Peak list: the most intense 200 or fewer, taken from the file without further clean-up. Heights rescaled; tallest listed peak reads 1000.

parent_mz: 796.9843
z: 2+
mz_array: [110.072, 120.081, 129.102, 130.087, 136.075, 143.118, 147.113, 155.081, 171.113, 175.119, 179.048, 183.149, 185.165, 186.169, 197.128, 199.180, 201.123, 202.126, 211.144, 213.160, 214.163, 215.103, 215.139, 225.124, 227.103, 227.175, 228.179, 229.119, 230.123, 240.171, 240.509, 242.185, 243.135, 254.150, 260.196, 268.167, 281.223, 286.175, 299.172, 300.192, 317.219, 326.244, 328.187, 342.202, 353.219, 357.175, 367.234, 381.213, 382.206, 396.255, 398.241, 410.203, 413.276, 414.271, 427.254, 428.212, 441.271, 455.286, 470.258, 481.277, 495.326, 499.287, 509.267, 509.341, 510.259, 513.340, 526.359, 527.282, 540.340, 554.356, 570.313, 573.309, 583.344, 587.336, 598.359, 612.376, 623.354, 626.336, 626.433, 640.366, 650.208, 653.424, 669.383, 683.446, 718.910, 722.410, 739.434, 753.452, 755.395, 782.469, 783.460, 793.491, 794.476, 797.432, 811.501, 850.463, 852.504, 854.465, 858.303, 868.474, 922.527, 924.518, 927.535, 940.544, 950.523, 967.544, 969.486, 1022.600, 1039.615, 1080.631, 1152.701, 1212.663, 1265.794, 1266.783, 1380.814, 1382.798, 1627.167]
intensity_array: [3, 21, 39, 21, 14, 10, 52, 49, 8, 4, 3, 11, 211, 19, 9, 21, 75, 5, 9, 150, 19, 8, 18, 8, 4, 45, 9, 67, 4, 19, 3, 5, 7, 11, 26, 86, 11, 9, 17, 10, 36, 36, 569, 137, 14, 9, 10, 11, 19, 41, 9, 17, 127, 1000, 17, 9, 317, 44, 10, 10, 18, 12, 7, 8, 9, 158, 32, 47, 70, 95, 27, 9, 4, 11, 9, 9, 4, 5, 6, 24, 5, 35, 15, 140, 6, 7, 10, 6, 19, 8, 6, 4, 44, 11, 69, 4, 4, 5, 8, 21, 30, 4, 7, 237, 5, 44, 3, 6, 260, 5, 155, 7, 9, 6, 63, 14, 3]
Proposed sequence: IVDILVEQGIVPGIK, 99%
PTMs: none
Chemical formula: C74H129N17O21
Matched intensity: 86%
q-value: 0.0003
Organism: Brachypodium distachyon
Precursor neutral mass: 1591.954 Da
Order not fixed by the main ion series: I1-V2
Fragment assignments:
y(1)-H2O	129.10
y(1)-NH3	130.09
int. GI-CO	143.12
y(1)	147.11
int. PG	155.08
int. GI	171.11
a(2)	185.17
a(2) 13C	186.17
int. VP	197.13
int. IL-CO	199.18
int. DI-CO	201.12
int. DI-CO 13C	202.13
b(2)	213.16
b(2) 13C	214.16
int. VD	215.10
int. IL	227.18
int. IL 13C	228.18
int. DI	229.12
int. DI 13C	230.12
y(2)-H2O	242.19
int. VPG	254.15
y(2)	260.20
int. PGI	268.17
int. QGI	299.17
a(3)	300.19
y(3)	317.22
int. ILV	326.24
b(3)	328.19
int. DIL	342.20
int. VEQ	357.18
int. GIVP	367.23
int. QGIV	398.24
a(4)	413.28
y(4)	414.27
int. EQGI	428.21
b(4)	441.27
int. ILVE	455.29
int. LVEQ	470.26
y(5)	513.34
a(5)	526.36
b(5)	554.36
b(6)	653.42
y(7)	683.45
b(7)	782.47
y(8)-NH3	794.48
y(8)	811.50
y(9)-H2O	922.53
y(9)	940.54
b(9)-NH3	950.52
b(9)	967.54
y(10)	1039.62
b(10)	1080.63
y(11)	1152.70
y(12)	1265.79
y(13)	1380.81

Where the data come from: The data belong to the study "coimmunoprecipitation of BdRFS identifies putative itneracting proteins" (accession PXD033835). Organism: Brachypodium distachyon. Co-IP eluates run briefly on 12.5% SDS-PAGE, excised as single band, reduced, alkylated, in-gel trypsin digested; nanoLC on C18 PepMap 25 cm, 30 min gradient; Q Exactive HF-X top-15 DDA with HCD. Digestion protease: trypsin. Multiply charged fragments may be listed at their singly charged m/z, since the data were charge-deconvoluted.